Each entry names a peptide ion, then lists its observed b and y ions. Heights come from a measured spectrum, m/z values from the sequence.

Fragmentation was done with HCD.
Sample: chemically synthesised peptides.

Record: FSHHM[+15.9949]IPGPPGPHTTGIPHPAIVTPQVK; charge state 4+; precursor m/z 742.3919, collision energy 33
[1780.859, 3.45] b17; [1186.694, 12.98] y11; [1174.546, 4.96] b11;
[1099.608, 10.62] y22++; [1089.641, 5.06] y10; [1007.989, 19.68] b19++;
[974.044, 12.71] y19++; [952.583, 92.43] y9; [939.459, 6.15] b18++;
[923.419, 19.69] b8; [890.933, 81.05] b17++; [865.800, 8.50] y25+++;
[855.530, 36.33] y8; [848.481, 7.77] y16++; [834.391, 34.06] b16++;
[799.076, 10.66] b23+++; [784.493, 60.74] y7; [779.951, 8.11] y15++;
[771.102, 5.72] y23+++; [769.345, 58.06] b6; [766.053, 14.75] b22+++;
[755.356, 5.13] b14++; [733.408, 44.56] y22+++; [728.358, 23.14] b21+++;
[704.833, 6.04] b13++; [704.679, 4.33] b20+++; [701.057, 6.76] y21+++;
[682.049, 22.09] y20+++; [672.328, 14.67] b19+++; [671.409, 52.78] y6;
[656.261, 33.33] b5; [649.699, 4.01] y19+++; [593.851, 13.98] y11++;
[587.777, 7.05] b11++; [572.340, 48.75] y5; [559.266, 3.22] b10++;
[556.596, 4.69] b16+++; [510.740, 9.14] b9++; [509.226, 22.52] b4;
[476.795, 99.12] y9++; [471.293, 100.00] y4; [462.213, 18.87] b8++;
[385.176, 14.79] b6++; [374.240, 5.13] y3; [372.167, 33.23] b3;
[246.181, 29.81] y2; [147.113, 36.62] y1

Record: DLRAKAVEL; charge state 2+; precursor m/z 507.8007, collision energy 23
[883.500, 4.10] b8; [754.457, 47.85] b7; [655.389, 12.84] b6;
[584.352, 9.83] b5; [450.287, 100.00] y8++; [442.253, 75.98] b8++;
[431.250, 1.62] y4; [393.745, 3.26] y7++; [385.219, 3.81] b3;
[377.732, 12.96] b7++; [360.213, 3.91] y3; [261.145, 14.27] y2;
[229.118, 6.34] b2; [132.102, 3.31] y1

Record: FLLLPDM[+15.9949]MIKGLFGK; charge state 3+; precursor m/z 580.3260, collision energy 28
[1275.684, 0.25] b11; [1252.643, 4.03] y11; [1155.590, 0.65] y10;
[1040.563, 0.88] y9; [893.528, 0.97] y8; [796.451, 3.03] y14++;
[762.487, 1.18] y7; [739.909, 31.86] y13++; [699.408, 0.23] b6;
[683.367, 27.34] y12++; [649.403, 2.34] y6; [626.825, 100.00] y11++;
[578.299, 2.77] y10++; [521.308, 1.70] y5; [520.785, 3.09] y9++;
[487.328, 1.50] b4; [464.287, 0.55] y4; [374.244, 13.24] b3;
[351.203, 3.05] y3; [261.160, 31.96] b2; [261.158, 31.96] y5++;
[204.134, 2.62] y2; [147.113, 2.59] y1

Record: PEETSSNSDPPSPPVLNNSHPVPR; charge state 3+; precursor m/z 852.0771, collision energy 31
[1510.812, 3.16] y14; [1413.760, 3.18] y13; [1326.728, 14.26] y12;
[1228.496, 6.29] b12; [1132.622, 3.20] y10; [1033.554, 7.73] y9;
[947.359, 26.76] b9; [920.470, 9.95] y8; [861.950, 2.96] y16++;
[806.427, 4.91] y7; [804.436, 100.00] y15++; [755.910, 8.09] y14++;
[745.300, 2.07] b7; [707.383, 4.31] y13++; [692.384, 2.47] y6;
[663.867, 65.62] y12++; [631.257, 1.49] b6; [615.341, 7.24] y11++;
[605.352, 3.78] y5; [544.225, 2.12] b5; [517.281, 3.16] y9++;
[468.293, 21.08] y4; [457.193, 7.17] b4; [356.145, 10.83] b3;
[303.180, 2.03] y5++; [272.172, 7.39] y2; [227.103, 15.30] b2;
[186.124, 1.90] y3++; [175.119, 5.31] y1

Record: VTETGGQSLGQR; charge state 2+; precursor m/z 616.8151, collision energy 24
[1133.555, 13.09] y11; [1032.507, 65.28] y10; [903.464, 100.00] y9;
[802.417, 91.89] y8; [745.395, 34.01] y7; [567.281, 39.28] y11++;
[560.315, 38.45] y5; [516.757, 47.68] y10++; [488.235, 7.95] b5;
[473.283, 19.23] y4; [452.236, 12.87] y9++; [431.214, 16.30] b4;
[360.199, 44.68] y3; [330.166, 11.82] b3; [201.123, 50.93] b2;
[175.119, 14.65] y1

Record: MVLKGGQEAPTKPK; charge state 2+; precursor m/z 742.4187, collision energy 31
[1253.721, 14.89] y12; [1240.672, 32.89] b12; [1140.637, 26.17] y11;
[1112.577, 10.09] b11; [1012.542, 100.00] y10; [1011.529, 5.11] b10;
[955.521, 16.32] y9; [914.476, 23.73] b9; [898.499, 6.24] y8;
[843.439, 8.49] b8; [770.441, 5.91] y7; [714.397, 3.87] b7;
[676.898, 8.64] y13++; [669.366, 2.87] b13++; [641.398, 13.59] y6;
[627.364, 56.10] y12++; [620.840, 1.81] b12++; [586.338, 3.04] b6;
[570.822, 40.97] y11++; [570.361, 31.79] y5; [529.317, 6.16] b5;
[506.775, 2.74] y10++; [473.308, 1.91] y4; [472.295, 4.15] b4;
[372.261, 7.57] y3; [344.200, 13.71] b3; [244.166, 77.69] y2;
[231.116, 56.93] b2; [147.113, 5.42] y1

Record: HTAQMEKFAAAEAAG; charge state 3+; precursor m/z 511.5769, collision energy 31
[1044.493, 7.32] b9; [835.431, 8.29] y9; [826.388, 9.14] b7;
[698.293, 40.01] b6; [693.827, 41.46] b13++; [658.309, 100.00] b12++;
[593.787, 62.26] b11++; [569.250, 17.46] b5; [558.269, 36.74] b10++;
[522.750, 17.27] b9++; [438.210, 17.11] b4; [310.151, 7.32] b3;
[239.114, 28.78] b2; [218.114, 8.09] y3; [147.076, 61.33] y2

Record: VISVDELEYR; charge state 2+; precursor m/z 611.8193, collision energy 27
[1123.563, 3.60] y9; [1010.479, 100.00] y8; [923.447, 11.04] y7;
[885.456, 0.10] b8; [824.378, 25.44] y6; [756.414, 0.11] b7;
[709.352, 7.51] y5; [643.330, 0.33] b6; [580.309, 5.21] y4;
[562.285, 2.56] y9++; [514.287, 0.65] b5; [505.743, 1.00] y8++;
[467.225, 3.65] y3; [462.227, 0.65] y7++; [412.693, 0.19] y6++;
[399.260, 0.42] b4; [338.182, 5.45] y2; [300.192, 7.42] b3;
[213.160, 29.05] b2; [175.119, 1.60] y1

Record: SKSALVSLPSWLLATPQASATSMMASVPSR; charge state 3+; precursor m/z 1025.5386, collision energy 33
[1692.804, 11.23] y17; [1621.767, 11.93] y16; [1520.720, 100.00] y15;
[1295.608, 28.25] y13; [1269.720, 11.99] b12; [1224.571, 48.07] y12;
[1156.636, 17.18] b11; [1137.539, 31.47] y11; [1066.502, 49.07] y10;
[970.557, 8.91] b10; [965.454, 31.98] y9; [878.422, 18.70] y8;
[786.472, 29.76] b8; [760.863, 50.49] y15++; [747.382, 24.96] y7;
[673.388, 6.89] b7; [635.364, 7.07] b12++; [616.341, 33.54] y6;
[586.356, 21.47] b6; [578.822, 6.55] b11++; [545.304, 21.75] y5;
[487.287, 15.66] b5; [458.272, 11.94] y4; [374.203, 6.99] b4;
[374.195, 6.99] y7++; [359.204, 78.86] y3; [216.134, 11.19] b2;
[175.119, 34.69] y1

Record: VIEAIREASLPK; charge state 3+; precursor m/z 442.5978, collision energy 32
[969.536, 3.49] b9; [913.547, 0.70] y8; [800.462, 0.84] y7;
[644.361, 1.48] y6; [613.859, 31.62] y11++; [557.317, 100.00] y10++;
[541.814, 0.53] b10++; [515.319, 1.40] y5; [492.795, 16.69] y9++;
[457.277, 2.65] y8++; [444.282, 1.35] y4; [413.239, 0.55] b4;
[400.735, 1.09] y7++; [357.250, 3.42] y3; [342.202, 1.03] b3;
[244.166, 79.25] y2; [213.160, 15.71] b2; [147.113, 11.47] y1

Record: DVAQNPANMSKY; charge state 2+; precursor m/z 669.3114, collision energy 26
[1123.520, 35.72] y10; [1052.483, 17.75] y9; [1028.447, 3.45] b10;
[941.415, 7.65] b9; [924.424, 67.33] y8; [810.381, 100.00] y7;
[810.374, 100.00] b8; [713.329, 6.70] y6; [696.331, 3.59] b7;
[642.292, 14.65] y5; [625.294, 4.93] b6; [562.264, 13.05] y10++;
[528.249, 29.93] y4; [528.241, 29.93] b5; [526.745, 8.06] y9++;
[462.716, 3.26] y8++; [414.198, 12.30] b4; [405.694, 3.63] y7++;
[397.208, 16.56] y3; [310.176, 14.51] y2; [286.140, 17.35] b3;
[215.103, 53.91] b2; [182.081, 5.38] y1

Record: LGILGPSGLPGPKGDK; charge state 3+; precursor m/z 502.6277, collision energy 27
[1109.595, 2.02] y12; [1052.573, 1.95] y11; [955.521, 4.01] y10;
[868.489, 4.47] y9; [811.467, 1.80] y8; [698.383, 45.17] y7;
[696.896, 20.18] y15++; [695.409, 4.29] b8; [680.385, 4.10] b15++;
[668.385, 3.00] y14++; [611.843, 55.66] y13++; [601.330, 2.90] y6;
[555.301, 100.00] y12++; [544.309, 1.69] y5; [526.790, 44.53] y11++;
[478.264, 4.19] y10++; [454.302, 2.84] b5; [434.748, 2.12] y9++;
[397.281, 3.46] b4; [349.695, 6.27] y7++; [319.161, 3.12] y3;
[284.197, 32.10] b3; [171.113, 7.75] b2; [147.113, 6.82] y1